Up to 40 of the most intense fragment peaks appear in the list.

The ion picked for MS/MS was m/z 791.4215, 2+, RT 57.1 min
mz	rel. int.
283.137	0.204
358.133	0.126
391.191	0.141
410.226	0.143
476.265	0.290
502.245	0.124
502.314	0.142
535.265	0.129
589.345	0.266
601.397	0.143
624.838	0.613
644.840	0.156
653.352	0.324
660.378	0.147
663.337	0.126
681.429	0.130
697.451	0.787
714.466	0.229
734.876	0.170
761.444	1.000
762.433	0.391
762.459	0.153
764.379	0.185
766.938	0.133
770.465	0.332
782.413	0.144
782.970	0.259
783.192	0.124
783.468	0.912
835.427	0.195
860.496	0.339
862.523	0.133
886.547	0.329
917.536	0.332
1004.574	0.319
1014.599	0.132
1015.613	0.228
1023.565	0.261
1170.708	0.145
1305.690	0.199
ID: YLGPQYVTAITN(deam)LK
How sure: 95%
Modifications: deamidation on N12
Formula: C74H116N16O22
Matched intensity: 38%
Backbone bonds with an ion: 8 of 13
Measured neutral mass: 1580.828 Da
Residues the ladder does not order: Y1-L2, P4-Q5, T11-K14
Fragment annotation: 476.265 -> y4, 589.345 -> y5 +I, 660.378 -> y6 +A, 761.444 -> y7 +T, 860.496 -> y8 +V, 1023.565 -> y9 +Y, 624.838 -> y11^2 +PQ, 1305.690 -> y12 +G, 653.352 -> y12^2, 644.840 -> y12-NH3^2, 782.413 -> prec-H2O^2, 283.137 -> GPQ internal, 391.191 -> QYV internal

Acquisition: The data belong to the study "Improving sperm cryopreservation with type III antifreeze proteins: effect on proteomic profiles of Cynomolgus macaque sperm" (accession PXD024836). Sample details: organism: Macaca fascicularis; material: sperm. Proteins were digested with trypsin. Acquisition was done on timsTOF Pro.